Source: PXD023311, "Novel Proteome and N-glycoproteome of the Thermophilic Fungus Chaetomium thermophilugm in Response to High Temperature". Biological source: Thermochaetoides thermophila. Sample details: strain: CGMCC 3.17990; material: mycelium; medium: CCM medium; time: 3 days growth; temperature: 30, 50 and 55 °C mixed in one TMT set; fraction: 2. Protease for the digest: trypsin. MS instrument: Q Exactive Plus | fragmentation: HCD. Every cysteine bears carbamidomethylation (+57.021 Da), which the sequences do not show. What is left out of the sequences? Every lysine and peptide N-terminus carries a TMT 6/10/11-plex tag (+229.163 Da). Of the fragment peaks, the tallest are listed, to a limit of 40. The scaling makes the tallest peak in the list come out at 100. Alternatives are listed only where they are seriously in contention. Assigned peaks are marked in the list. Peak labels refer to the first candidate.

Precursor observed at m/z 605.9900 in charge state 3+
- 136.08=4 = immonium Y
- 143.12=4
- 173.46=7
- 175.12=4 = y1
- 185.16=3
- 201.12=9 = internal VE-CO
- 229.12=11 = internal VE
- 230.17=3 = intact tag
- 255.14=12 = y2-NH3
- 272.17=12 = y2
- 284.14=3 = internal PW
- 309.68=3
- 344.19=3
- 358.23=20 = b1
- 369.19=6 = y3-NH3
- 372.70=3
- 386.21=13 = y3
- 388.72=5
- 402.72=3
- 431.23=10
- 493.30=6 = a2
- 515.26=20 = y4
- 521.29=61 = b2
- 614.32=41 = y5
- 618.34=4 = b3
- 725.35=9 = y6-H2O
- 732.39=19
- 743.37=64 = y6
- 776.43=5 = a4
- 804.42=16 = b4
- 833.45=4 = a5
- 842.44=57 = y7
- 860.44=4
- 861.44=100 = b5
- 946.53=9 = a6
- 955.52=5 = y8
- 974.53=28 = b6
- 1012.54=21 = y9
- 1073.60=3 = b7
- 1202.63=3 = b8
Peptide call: QYPWGIVEVENPR
Est. probability: 99%
Chemical formula: C81[13C]4H127N20[15N]O23
Calculated mass: 1814.9518 Da
Matched intensity: 90%
Bond coverage: 12 of 12
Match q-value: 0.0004
From protein: Septin-type G domain-containing protein (CTHT_0011000, G0S0R8)
Residues: 243-255
Precursor neutral mass: 1814.948 Da